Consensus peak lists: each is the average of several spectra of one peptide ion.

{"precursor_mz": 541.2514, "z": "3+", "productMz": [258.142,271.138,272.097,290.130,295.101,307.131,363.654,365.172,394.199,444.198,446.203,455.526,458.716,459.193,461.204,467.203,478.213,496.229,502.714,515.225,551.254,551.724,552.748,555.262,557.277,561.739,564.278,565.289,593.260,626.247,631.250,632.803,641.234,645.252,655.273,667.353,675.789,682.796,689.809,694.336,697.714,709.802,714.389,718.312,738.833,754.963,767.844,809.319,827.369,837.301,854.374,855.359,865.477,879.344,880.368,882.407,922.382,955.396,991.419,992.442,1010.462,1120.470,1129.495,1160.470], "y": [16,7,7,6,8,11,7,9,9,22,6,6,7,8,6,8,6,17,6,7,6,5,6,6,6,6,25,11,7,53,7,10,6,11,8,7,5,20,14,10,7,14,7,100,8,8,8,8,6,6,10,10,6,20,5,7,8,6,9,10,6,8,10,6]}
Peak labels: y3 444.198 | y4 557.277 | y5 694.336 | y6 854.374 | y7 991.419 | y8 1120.470 | y9^2 626.247 | y10^2 682.796 | y10^3 455.526 | y11^2 718.312 | y12^2 767.844 | b3 258.142 | y8-H2O^2 551.724 | y11-NH3^2 709.802
First choice: SVALMEHC(cam)HIHC(cam)K - confident, 99%
Modified residues: carbamidomethylation on C8 and carbamidomethylation on C12
Chemical formula: C67H108N22O19S3
Theoretical neutral mass: 1620.7323 Da
Matched intensity: 41%
Order not fixed by the main ion series: H11-K13

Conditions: Organism: Zea mays. Acquired with CID fragmentation.